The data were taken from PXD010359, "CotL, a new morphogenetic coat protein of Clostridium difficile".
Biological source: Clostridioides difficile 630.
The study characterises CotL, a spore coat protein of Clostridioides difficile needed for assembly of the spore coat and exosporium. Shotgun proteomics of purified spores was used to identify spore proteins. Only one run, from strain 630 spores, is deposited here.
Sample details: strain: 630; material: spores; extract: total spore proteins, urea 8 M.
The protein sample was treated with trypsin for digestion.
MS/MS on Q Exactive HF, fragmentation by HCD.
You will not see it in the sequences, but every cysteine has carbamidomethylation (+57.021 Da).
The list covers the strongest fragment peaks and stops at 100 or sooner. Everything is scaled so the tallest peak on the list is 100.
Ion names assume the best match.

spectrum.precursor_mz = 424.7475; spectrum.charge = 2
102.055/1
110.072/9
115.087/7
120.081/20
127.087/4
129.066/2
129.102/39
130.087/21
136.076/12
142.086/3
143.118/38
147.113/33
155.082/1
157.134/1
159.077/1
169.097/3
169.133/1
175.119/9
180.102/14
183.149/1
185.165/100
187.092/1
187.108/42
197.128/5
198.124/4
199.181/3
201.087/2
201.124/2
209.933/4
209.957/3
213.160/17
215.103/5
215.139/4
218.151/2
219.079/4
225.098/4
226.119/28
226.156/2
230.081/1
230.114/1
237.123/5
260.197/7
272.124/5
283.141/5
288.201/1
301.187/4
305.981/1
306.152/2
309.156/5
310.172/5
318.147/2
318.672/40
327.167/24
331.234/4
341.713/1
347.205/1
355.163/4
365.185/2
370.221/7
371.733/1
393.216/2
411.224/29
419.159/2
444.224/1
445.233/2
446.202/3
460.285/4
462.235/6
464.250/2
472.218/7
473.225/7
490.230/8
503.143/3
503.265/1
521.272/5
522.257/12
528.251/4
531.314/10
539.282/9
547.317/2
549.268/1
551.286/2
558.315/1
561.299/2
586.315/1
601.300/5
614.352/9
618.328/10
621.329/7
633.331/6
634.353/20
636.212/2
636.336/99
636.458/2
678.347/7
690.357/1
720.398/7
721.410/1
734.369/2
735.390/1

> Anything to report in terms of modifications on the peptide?
No modifications to list.

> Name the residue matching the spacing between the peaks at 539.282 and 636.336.
Observed difference: 97.054. Matching residue: proline (P). Residue mass: 97.053.

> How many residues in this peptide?
A total of 7 residues.

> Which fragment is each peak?
147.113 = y1; 411.224 = y3; 539.282 = y4; 636.336 = y5; 318.672 = y5++; 213.160 = b2; 129.102 = y1-H2O; 130.087 = y1-NH3; 393.216 = y3-H2O; 521.272 = y4-H2O; 522.257 = y4-NH3; 618.328 = y5-H2O; 185.165 = a2; 169.133 = internal-VP-CO; 197.128 = internal-VP; 198.124 = internal-PQ-CO; 226.119 = internal-PQ; 230.114 = internal-QT; 309.156 = internal-PQT-H2O; 327.167 = internal-PQT; 490.230 = internal-PQTY; 136.076 = imm(Y)

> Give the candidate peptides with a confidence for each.
LVPQTYK
Conf.: 99%
Also possible: nothing close

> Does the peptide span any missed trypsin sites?
None present.

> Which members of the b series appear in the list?
b2.